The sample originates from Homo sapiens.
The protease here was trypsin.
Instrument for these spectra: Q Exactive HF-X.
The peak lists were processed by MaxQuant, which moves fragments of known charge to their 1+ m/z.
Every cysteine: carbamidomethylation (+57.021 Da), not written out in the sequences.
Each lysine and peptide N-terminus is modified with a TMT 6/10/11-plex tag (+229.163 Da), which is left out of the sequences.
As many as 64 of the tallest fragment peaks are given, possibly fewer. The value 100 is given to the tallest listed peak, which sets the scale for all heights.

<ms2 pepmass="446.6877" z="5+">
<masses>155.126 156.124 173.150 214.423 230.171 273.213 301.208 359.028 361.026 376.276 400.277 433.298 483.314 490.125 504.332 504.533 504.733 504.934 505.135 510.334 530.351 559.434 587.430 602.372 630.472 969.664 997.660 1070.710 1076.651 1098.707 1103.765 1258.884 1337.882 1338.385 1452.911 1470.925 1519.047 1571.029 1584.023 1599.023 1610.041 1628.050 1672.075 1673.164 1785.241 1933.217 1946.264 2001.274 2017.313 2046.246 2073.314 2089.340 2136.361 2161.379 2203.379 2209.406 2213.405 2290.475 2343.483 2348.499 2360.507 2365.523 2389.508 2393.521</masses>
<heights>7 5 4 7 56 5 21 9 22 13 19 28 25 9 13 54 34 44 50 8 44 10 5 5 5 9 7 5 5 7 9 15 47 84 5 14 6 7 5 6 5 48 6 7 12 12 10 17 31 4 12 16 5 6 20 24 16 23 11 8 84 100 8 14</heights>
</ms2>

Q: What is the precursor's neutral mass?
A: Take the m/z, subtract 1.00728, multiply what remains by 5, and you get 2228.402 Da.

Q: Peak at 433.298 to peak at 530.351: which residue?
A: A difference of 97.053 is observed; it matches proline (P), residue mass 97.053.

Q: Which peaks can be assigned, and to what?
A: 376.276 = y_1 +K, 433.298 = y_2 +G, 530.351 = y_3 +P, 1628.050 = y_10, 301.208 = b_1 +A, 400.277 = b_2 +V, 602.372 = b_4 +TT, 1599.023 = b_10, 1098.707 = y_7-H2O, 1610.041 = y_10-H2O, 483.314 = b_3-H2O, 273.213 = a_1, 1571.029 = a_10, 230.171 = tag ion

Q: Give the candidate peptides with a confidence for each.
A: AVTTPGKKGATPGK (confidence 99%)

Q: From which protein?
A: Nucleolin (NCL, P19338), residues 103 to 116.